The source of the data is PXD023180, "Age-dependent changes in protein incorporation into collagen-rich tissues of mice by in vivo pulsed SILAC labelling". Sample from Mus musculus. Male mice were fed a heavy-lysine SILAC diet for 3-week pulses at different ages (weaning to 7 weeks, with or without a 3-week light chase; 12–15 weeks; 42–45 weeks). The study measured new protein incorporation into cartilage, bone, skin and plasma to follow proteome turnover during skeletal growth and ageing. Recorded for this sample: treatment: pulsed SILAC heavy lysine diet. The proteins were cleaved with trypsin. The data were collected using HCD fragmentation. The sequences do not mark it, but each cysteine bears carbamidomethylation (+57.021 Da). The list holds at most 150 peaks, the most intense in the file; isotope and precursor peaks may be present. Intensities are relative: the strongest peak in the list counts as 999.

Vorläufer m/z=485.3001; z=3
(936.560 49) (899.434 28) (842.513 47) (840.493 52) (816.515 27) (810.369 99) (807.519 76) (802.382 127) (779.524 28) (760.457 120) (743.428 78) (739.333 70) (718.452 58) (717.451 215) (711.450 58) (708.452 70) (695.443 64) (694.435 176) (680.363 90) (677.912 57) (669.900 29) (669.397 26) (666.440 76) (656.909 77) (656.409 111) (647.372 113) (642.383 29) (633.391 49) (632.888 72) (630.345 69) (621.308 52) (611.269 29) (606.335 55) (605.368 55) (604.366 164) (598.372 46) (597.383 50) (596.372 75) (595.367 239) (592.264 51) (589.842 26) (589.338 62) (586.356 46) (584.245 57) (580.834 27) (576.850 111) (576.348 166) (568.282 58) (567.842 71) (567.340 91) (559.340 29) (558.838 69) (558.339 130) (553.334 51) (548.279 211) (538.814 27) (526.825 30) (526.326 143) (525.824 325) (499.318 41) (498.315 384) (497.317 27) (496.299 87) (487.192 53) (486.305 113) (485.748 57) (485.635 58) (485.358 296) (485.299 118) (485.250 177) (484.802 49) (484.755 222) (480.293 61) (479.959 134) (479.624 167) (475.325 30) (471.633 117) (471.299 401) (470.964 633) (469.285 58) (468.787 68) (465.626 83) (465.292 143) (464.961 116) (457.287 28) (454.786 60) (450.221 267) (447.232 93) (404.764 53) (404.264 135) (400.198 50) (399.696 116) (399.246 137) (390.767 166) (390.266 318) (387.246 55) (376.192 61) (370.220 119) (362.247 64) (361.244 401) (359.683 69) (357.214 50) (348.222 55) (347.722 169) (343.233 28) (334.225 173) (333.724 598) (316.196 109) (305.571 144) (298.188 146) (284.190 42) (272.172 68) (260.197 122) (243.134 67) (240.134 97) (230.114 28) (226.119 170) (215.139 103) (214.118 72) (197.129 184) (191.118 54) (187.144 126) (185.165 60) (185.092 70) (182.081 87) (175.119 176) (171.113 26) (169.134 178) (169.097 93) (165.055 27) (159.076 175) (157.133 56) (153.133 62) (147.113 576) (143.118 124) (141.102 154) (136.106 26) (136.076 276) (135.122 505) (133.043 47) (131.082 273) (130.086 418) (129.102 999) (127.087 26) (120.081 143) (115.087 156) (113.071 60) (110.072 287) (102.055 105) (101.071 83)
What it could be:
1) VNRKPVIER[Deamidated]TLK | fairly confident
Mods: citrullination on R9
Molecular formula: C64H116N20O18
Bond coverage: 11 of 11
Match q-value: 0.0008
From protein: Titin (Ttn, A2ASS6)
Residues: 21326-21337
Observed mass: 1452.878 Da
Order not shown by the fragments: none
Fragment ions: immonium E (102.06), y1-H2O (129.10), y1-NH3 (130.09), y1 (147.11), b2 (214.12), y2 (260.20), b5++ (298.19), y3-H2O (343.23), b6++ (347.72), b6++ isotope (348.22), y3 (361.24), y3 isotope (362.25), b3 (370.22), int. NRK (399.25), b7++ (404.26), b7++ isotope (404.76), b8++ (468.79), b8++ isotope (469.29), precursor-NH3+++ (479.62), precursor-NH3+++ isotope (479.96), precursor-NH3+++ 2nd isotope (480.29), precursor+++ (485.30), precursor+++ isotope (485.64), int. NRKP (496.30), b4 (498.32), b4 isotope (499.32), b9-NH3++ (538.81), b10-NH3++ (589.34), b10-NH3++ isotope (589.84), b5 (595.37), b5 isotope (596.37), y5-NH3 (630.35), y5 (647.37), a6 (666.44), y11-NH3++ (669.40), y11-NH3++ isotope (669.90), y11++ (677.91), b6 (694.44), b6 isotope (695.44), y6-NH3 (743.43), y6 (760.46), a7 (779.52), b7 (807.52), b8 (936.56)